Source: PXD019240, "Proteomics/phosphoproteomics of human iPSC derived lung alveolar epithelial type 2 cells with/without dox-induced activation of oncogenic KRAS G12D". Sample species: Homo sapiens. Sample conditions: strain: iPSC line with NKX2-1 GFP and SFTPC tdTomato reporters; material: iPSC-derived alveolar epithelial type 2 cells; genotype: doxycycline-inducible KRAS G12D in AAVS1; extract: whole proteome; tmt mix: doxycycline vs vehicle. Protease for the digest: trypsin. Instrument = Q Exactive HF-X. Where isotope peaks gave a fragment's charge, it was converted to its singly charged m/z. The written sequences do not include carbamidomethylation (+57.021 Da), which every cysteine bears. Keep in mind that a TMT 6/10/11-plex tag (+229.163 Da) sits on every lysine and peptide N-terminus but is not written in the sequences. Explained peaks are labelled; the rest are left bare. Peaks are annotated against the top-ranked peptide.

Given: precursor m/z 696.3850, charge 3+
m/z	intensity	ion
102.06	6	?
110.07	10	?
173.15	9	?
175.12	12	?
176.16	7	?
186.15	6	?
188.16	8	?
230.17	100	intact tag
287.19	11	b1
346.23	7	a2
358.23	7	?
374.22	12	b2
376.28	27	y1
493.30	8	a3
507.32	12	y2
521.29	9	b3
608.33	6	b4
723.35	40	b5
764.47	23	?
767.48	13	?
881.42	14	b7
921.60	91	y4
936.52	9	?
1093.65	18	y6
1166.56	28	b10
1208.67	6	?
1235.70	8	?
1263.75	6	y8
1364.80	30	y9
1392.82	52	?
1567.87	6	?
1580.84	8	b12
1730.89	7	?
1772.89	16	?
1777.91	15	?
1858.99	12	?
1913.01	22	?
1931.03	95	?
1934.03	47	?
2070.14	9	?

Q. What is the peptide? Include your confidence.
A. GSFSDTGLGDGKMK (very high, 99%)

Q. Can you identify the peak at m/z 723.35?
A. For m/z 723.35, the assignment is b5: the first 5 residues (GSFSD), charge 1+.

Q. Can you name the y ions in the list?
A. y1, y2, y4, y6, y8 and y9.

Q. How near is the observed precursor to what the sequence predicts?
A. The calculated m/z is 696.3852, so the error is -0.3 ppm.

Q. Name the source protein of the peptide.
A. Thyroid hormone receptor-associated protein 3 (THRAP3, Q9Y2W1), residues 376 to 389.